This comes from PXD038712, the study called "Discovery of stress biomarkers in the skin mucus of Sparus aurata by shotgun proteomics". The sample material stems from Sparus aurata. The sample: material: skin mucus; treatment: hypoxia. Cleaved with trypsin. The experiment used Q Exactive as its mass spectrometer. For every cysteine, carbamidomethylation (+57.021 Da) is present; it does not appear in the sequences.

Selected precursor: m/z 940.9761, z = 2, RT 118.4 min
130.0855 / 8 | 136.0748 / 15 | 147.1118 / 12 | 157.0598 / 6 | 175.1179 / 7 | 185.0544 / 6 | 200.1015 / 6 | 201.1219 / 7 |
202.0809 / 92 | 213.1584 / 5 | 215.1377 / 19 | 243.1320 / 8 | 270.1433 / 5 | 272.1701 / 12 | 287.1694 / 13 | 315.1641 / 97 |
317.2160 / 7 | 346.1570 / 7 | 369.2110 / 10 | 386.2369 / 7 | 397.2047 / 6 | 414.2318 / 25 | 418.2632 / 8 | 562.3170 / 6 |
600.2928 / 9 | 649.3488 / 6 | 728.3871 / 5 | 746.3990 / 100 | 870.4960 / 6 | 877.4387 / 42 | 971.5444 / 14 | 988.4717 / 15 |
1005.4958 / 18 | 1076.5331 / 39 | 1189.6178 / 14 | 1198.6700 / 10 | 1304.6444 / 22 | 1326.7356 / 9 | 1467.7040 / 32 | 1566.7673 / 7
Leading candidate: SNLVYDLAQMPSGSTGIK
Estimated confidence: confident
PTMs: none | Calculated monoisotopic mass: 1879.9350 Da | Share of listed intensity explained: 83% | Cleavages seen: 14 of 17 | Protein: Heat shock protein 4a (HSPA4, A0A671TS18) | Species: Sparus aurata | Observed mass: 1879.938 Da | Order taken from the database: S1-N2, G13-S14, G16-I17
Assignments: y1-NH3 = 130.0855; imm. Y = 136.0748; y1 = 147.1118; b2-NH3 = 185.0544; int AQ = 200.1015; b2 = 202.0809; int LV = 213.1584; a3 = 287.1694; b3 = 315.1641; y3 = 317.2160; a4 = 386.2369; b4-NH3 = 397.2047; b4 = 414.2318; y4 = 418.2632; y6 = 562.3170; y7 = 649.3488; y8-H2O = 728.3871; y8 = 746.3990; y9 = 877.4387; y10-NH3 = 988.4717; y10 = 1005.4958; y11 = 1076.5331; y12 = 1189.6178; y13 = 1304.6444; y14 = 1467.7040; y15 = 1566.7673